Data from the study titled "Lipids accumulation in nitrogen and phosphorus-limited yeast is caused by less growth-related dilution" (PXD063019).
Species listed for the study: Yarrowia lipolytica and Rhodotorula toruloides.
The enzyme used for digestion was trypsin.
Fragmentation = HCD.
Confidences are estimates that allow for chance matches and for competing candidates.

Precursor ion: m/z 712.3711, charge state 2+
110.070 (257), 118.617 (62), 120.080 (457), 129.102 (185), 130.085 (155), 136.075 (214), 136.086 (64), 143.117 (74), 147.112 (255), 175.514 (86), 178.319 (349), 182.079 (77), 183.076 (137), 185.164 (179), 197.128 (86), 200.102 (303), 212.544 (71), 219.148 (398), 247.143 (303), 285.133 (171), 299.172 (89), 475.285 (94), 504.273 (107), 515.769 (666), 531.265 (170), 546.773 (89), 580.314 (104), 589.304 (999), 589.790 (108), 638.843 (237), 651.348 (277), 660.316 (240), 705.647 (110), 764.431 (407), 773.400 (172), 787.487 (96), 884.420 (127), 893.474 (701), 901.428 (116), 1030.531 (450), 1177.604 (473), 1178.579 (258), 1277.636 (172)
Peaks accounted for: y1 +K at 147.112 | y5 at 504.273 | y6 +F at 651.348 | y7 +L at 764.431 | y8 +E at 893.474 | y9 +H at 1030.531 | y9²⁺ at 515.769 | y10 +F at 1177.604 | y10²⁺ at 589.304 | y11²⁺ +V at 638.843 | b2 +FV at 247.143 | b4 +FH at 531.265 | b5 +E at 660.316 | b6 +L at 773.400 | b10 at 1178.579 | b10²⁺ at 589.790 | b11 +V at 1277.636 | y1-H2O at 129.102 | y1-NH3 at 130.085 | a2 at 219.148 | int(FH) at 285.133 | immonium H at 110.070 | immonium F at 120.080
Putative IDs:
  FVFHELFSNGVK (99%)
Modifications: none; Matched intensity: 75%; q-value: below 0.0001; Termini: one end was not made by the enzyme; Order not fixed by the main ion series: S8-G10